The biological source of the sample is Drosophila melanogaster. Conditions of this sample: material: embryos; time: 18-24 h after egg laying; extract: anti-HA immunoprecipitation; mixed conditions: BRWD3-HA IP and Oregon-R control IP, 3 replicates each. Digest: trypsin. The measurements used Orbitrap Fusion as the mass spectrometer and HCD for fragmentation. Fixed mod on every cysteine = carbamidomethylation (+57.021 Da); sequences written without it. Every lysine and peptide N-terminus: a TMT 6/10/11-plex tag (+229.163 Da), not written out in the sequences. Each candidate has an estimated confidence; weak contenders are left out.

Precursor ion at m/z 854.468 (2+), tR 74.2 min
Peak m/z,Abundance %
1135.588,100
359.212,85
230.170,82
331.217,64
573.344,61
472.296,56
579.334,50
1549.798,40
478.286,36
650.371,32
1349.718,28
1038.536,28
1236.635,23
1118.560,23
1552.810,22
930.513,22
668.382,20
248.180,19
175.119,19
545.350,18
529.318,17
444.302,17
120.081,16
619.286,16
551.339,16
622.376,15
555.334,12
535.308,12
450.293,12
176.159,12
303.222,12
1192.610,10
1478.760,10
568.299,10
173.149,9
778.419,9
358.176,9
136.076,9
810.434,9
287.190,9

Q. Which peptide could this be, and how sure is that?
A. ELTPPYFNLATGR (confidence 0.99)

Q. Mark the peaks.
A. 175.119 is y_1, 778.419 is y_7, 1038.536 is y_9, 1135.588 is y_10, 568.299 is y_10^2, 1236.635 is y_11, 1349.718 is y_12, 359.212 is b_1, 472.296 is b_2, 573.344 is b_3, 930.513 is b_6, 1118.560 is y_10-17, 555.334 is b_3-18, 331.217 is a_1, 444.302 is a_2, 545.350 is a_3, 358.176 is internal PPY, 619.286 is internal PPYFN, 120.081 is Imm-F, 136.076 is Imm-Y, 230.170 is cleaved tag

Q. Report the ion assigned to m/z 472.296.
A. The signal at m/z 472.296 corresponds to b_2, namely the first 2 residues (EL), charge 1+.